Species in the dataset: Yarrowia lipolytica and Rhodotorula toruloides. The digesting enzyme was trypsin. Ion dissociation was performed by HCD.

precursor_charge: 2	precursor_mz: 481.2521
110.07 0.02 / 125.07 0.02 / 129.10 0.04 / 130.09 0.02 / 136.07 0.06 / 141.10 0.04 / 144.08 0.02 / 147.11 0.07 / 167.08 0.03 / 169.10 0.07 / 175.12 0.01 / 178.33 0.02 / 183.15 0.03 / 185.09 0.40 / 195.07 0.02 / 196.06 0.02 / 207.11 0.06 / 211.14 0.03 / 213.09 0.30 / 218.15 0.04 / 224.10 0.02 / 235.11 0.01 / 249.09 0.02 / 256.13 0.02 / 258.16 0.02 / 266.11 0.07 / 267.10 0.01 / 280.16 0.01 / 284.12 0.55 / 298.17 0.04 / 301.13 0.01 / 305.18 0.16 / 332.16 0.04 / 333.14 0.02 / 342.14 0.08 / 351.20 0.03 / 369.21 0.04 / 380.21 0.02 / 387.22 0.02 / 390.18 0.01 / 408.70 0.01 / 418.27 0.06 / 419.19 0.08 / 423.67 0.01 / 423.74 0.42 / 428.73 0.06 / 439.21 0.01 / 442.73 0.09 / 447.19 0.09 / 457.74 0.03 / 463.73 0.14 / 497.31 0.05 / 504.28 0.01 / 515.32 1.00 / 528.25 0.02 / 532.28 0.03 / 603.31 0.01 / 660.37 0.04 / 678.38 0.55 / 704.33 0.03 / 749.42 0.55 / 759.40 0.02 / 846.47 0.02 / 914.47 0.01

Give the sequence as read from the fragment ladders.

Converting the precursor at m/z 481.2521 (2+) to neutral mass gives 960.490 Da.

y ladder (C-terminus first), start = water + proton (19.018):
y1 147.11: +128.09 = K
y2 218.15: +71.04 = A
y3 305.18: +87.03 = S
y4 418.27: +113.09 = L/I
y5 515.32: +97.05 = P
y6 678.38: +163.06 = Y
y7 749.42: +71.04 = A
y8 846.47: +97.05 = P
The whole peptide (MH+) lies 115.03 above the last y ion, matching D

Reading the b ions from the N-terminus, with a proton (1.007) as the start:
b2 213.09: +212.08 = a gap that may be D + P (this step gives no order)
b3 284.12: +71.03 = A
b4 447.19: +163.07 = Y

Spectrum assigned to DPAYPLSAK (calc. 960.492 Da). The masses do not tell L from I, so that choice is not read from the ladders.

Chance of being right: 99%
Explained peaks:
- 129.10: y1-H2O
- 130.09: y1-NH3
- 136.07: Imm-Y
- 141.10: PA-CO internal
- 147.11: y1
- 169.10: PA internal
- 183.15: PL-CO internal
- 185.09: a2
- 195.07: b2-H2O
- 207.11: AY-CO internal
- 211.14: PL internal
- 213.09: b2
- 218.15: y2
- 235.11: AY internal
- 256.13: a3
- 258.16: y5++
- 266.11: b3-H2O
- 280.16: PLS-H2O internal
- 284.12: b3
- 298.17: PLS internal
- 305.18: y3
- 332.16: PAY internal
- 369.21: PLSA internal
- 418.27: y4
- 419.19: a4
- 423.74: y8++
- 447.19: b4
- 497.31: y5-H2O
- 515.32: y5
- 660.37: y6-H2O
- 678.38: y6
- 749.42: y7
- 846.47: y8